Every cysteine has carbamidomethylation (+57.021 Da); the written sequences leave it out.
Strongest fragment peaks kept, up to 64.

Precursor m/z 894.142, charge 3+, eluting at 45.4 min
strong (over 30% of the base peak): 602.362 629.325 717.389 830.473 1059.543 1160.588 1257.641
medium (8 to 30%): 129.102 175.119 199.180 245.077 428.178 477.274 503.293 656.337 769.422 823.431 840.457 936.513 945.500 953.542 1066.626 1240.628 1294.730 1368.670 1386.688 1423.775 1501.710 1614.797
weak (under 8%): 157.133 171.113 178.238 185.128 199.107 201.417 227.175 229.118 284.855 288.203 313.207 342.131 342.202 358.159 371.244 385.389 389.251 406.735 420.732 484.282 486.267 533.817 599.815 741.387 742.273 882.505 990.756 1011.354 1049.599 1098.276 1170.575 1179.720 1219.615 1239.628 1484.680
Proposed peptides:
  ALKQEGNVLLLDEPTNDIDVNTLR | 99%
Molecular formula: C115H194N32O41
Calculated monoisotopic mass: 2679.4079 Da
Share of listed intensity explained: 88%
Protein: Energy-dependent translational throttle protein EttA (ettA, A0A246EX97)
Species: Prevotella intermedia
Peptide ends: one end was not made by the enzyme
Assignments: 175.119: y1, 288.203: y2, 389.251: y3, 503.293: y4, 602.362: y5, 717.389: y6, 830.473: y7, 945.500: y8, 1059.543: y9, 1160.588: y10, 1257.641: y11, 629.325: y11^2, 1386.688: y12, 1501.710: y13, 1614.797: y14, 185.128: b2, 741.387: b7, 840.457: b8, 420.732: b8^2, 953.542: b9, 477.274: b9^2, 1066.626: b10, 533.817: b10^2, 1179.720: b11, 1294.730: b12, 1423.775: b13, 371.244: y3-H2O, 486.267: y4-NH3, 406.735: y7-H2O^2, 1239.628: y11-H2O, 1240.628: y11-NH3, 1368.670: y12-H2O, 1484.680: y13-NH3, 823.431: b8-NH3, 936.513: b9-NH3, 1049.599: b10-NH3, 157.133: a2, 171.113: int(PT-CO), 199.107: int(PT), 199.180: int(LL-CO), 227.175: int(LL), 229.118: int(LD), 245.077: int(DE), 342.131: int(DEP), 342.202: int(LLD), 358.159: int(LDE), 428.178: int(PTND)

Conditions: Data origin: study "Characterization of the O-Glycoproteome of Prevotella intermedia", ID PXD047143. Taxonomy: Prevotella intermedia ATCC 25611 = DSM 20706. The sample: strain: ATCC 25611. Digestion of the proteins employed trypsin. Instrument for these spectra: Orbitrap Fusion Lumos.